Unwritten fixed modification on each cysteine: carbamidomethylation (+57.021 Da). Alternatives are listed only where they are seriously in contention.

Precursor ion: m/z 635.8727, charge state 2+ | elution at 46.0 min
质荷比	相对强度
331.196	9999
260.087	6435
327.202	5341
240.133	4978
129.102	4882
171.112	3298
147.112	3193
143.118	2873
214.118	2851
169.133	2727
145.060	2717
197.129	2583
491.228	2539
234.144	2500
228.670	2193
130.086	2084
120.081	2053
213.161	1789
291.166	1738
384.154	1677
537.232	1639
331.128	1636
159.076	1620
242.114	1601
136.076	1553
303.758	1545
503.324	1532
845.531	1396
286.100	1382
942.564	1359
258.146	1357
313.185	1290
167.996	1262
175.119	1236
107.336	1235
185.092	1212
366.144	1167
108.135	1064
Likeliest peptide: GLSAPVGSVLVGSK 0.99
PTMs: none
Error: +1.3 ppm
Intensity explained: 32%
Protein: LD34157p (Dmel\CG10184, Q9VCK6)
Location: 214-227
Measured neutral mass: 1269.731 Da
Order not shown by the fragments: G1-L2, P5-V9, L10-V11
Fragment ions: y1-H2O = 129.102, y1-NH3 = 130.086, a2 = 143.118, y1 = 147.112, b2 = 171.112, y2 = 234.144, b3-H2O = 240.133, b3 = 258.146, y3 = 291.166, y5 = 503.324, y10 = 942.564

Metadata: The sample under study is from Drosophila melanogaster. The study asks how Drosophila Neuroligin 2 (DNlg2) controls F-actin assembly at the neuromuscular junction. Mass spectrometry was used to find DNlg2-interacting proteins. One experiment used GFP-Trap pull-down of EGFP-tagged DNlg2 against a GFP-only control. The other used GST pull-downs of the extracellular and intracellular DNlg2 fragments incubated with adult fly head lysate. Protein digestion was performed with trypsin. Mass spectrometer: Q Exactive. Fragmentation method: HCD.